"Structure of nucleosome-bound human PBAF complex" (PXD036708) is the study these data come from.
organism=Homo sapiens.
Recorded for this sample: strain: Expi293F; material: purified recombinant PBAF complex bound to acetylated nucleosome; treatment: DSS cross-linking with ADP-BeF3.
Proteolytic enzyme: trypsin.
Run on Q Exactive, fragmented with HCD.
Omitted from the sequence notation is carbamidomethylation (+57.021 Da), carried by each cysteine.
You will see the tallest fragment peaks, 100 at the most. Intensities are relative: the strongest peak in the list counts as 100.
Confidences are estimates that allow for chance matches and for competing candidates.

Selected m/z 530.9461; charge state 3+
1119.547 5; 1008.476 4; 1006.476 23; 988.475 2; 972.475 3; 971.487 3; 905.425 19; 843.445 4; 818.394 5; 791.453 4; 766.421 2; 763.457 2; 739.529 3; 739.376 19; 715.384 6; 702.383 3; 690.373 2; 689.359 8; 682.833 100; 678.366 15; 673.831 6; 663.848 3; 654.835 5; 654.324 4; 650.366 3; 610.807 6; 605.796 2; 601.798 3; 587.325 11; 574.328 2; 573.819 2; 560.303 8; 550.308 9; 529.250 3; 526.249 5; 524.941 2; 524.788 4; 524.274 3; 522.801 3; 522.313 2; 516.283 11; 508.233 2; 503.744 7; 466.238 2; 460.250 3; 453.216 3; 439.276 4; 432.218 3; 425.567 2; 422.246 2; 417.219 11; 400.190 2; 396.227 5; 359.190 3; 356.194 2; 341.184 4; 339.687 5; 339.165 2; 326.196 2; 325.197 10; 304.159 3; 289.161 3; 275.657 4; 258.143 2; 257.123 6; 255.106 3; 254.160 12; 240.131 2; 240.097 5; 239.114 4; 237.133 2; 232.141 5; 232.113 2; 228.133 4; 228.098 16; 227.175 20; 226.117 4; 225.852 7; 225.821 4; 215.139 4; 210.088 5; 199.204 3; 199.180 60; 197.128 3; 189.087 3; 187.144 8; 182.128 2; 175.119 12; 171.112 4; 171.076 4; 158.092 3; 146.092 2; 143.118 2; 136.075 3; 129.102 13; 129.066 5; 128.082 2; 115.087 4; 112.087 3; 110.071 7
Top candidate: LLGSTLTSEEKQER, 0.99
Modifications: none
Formula: C66H115N19O26
Monoisotopic mass: 1589.8261 Da
Error: -6.0 ppm
Share of listed intensity explained: 53%
Bond coverage: 12 of 13
Organism: Homo sapiens
Order taken from the database: E10-K11
Interpreted peaks: 175.12 y1 | 304.16 y2 | 432.22 y3 | 689.36 y5 | 818.39 y6 | 905.43 y7 | 453.22 y7^2 | 1006.48 y8 | 503.74 y8^2 | 1119.55 y9 | 610.81 y10^2 | 654.32 y11^2 | 682.83 y12^2 | 739.38 y13^2 | 227.18 b2 | 158.09 y1-17 | 988.48 y8-18 | 601.80 y10-18^2 | 673.83 y12-18^2 | 199.18 a2 | 524.94 parent-18^3 | 143.12 int. LG-28 | 171.08 int. ST-18 | 171.11 int. LG | 187.14 int. TL-28 | 189.09 int. ST | 197.13 int. TL-18 | 215.14 int. TL | 240.13 int. EK-18 | 258.14 int. EK | 359.19 int. LGST | 112.09 imm. R-17